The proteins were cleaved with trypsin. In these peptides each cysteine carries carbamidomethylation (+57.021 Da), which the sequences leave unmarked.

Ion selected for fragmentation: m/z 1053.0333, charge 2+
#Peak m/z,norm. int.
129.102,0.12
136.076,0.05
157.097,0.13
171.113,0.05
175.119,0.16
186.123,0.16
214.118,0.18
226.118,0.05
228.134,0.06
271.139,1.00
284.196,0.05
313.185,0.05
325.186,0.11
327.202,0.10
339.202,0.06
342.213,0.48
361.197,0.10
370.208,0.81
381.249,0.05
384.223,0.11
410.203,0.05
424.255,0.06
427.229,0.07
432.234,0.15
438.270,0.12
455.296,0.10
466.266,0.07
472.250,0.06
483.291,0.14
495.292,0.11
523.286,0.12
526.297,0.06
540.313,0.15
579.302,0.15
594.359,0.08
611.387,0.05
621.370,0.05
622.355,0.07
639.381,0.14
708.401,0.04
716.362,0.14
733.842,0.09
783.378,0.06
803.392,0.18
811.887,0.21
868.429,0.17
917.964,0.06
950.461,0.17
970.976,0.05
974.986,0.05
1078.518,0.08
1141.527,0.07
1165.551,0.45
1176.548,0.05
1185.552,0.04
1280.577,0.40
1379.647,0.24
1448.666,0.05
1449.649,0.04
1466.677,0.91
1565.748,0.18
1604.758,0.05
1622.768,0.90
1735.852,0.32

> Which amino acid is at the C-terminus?
Arginine, i.e. R.

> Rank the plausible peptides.
#1 GVNVIGVSVDSQFSHFAWR (prob. 99%)

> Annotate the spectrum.
a2 at 129.10 | b2 at 157.10 | int(IG) at 171.11 | y1 at 175.12 | int(VN-28) at 186.12 | int(VN) at 214.12 | b3 at 271.14 | int(VNV) at 313.19 | int(NVI) at 327.20 | a4 at 342.21 | y2 at 361.20 | b4 at 370.21 | int(NVIG) at 384.22 | y3 at 432.23 | a5 at 455.30 | b5-17 at 466.27 | b5 at 483.29 | b6-17 at 523.29 | b6 at 540.31 | y4 at 579.30 | a7 at 611.39 | b7-18 at 621.37 | b7-17 at 622.36 | b7 at 639.38 | b8-18 at 708.40 | y5 at 716.36 | y12^2 at 733.84 | y13^2 at 783.38 | y6 at 803.39 | y14^2 at 811.89 | y15^2 at 868.43 | y16^2 at 917.96 | y7 at 950.46 | y17^2 at 974.99 | y8 at 1078.52 | y9 at 1165.55 | y10 at 1280.58 | y11 at 1379.65 | y12-18 at 1448.67 | y12-17 at 1449.65 | y12 at 1466.68 | y13 at 1565.75 | y14-18 at 1604.76 | y14 at 1622.77 | y15 at 1735.85

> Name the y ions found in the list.
y1, y2, y3, y4, y5, y6, y7, y8, y9, y10, y11, y12, y13, y14, y15, y16 and y17.

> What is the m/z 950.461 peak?
What appears at m/z 950.461 is y7, namely the last 7 residues (FSHFAWR), charge 1+.

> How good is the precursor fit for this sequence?
Calculation gives m/z 1053.0318, hence an error of +1.4 ppm.

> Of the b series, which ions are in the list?
b2, b3, b4, b5, b6 and b7.